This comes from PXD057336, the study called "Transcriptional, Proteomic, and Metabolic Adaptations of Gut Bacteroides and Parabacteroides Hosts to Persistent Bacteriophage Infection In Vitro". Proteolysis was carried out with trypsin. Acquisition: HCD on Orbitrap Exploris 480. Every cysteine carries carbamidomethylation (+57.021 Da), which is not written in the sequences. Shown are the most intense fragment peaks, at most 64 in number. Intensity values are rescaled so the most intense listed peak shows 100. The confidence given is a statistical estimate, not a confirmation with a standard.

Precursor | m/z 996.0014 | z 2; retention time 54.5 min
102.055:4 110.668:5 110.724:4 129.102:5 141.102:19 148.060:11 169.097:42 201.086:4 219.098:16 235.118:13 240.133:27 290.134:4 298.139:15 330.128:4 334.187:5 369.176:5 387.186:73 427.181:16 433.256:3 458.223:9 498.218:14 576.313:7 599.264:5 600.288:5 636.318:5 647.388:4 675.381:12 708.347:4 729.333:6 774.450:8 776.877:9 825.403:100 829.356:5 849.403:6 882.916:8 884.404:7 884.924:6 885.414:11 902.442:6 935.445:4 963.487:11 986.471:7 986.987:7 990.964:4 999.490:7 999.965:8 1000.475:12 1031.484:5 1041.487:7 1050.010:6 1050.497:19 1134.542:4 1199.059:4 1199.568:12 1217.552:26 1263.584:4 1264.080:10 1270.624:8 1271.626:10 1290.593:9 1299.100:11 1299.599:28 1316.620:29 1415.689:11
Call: ILDPHVVGEEHYEVAQR (prob. 99%)
Precursor mass error: -1.3 ppm | Explained intensity: 37% | Cleavages seen: 8 of 16 | Protein: ATP synthase subunit beta (atpD, A0A414L9H7) | Location: 384-400 | Organism: Bacteroides intestinalis
Annotation:
902.442,y7
1031.484,y8 +E
1217.552,y10 +GE
1316.620,y11 +V
1415.689,y12 +V
708.347,y12^2
776.877,y13^2 +H
825.403,y14^2 +P
882.916,y15^2 +D
576.313,b5
675.381,b6 +V
774.450,b7 +V
885.414,y7-17
1299.599,y11-17
647.388,a6
986.987,p-18^2
334.187,int PHV
433.256,int PHVV
102.055,E immonium
Apparently also in the isolation window: KAAEEAEKAAAEAPAEEATETPAEEAPAAE/3 at m/z 994.79, with y1 148.060, y2 219.098, y3 290.134, y4 387.186, y5 458.223, b13 1270.624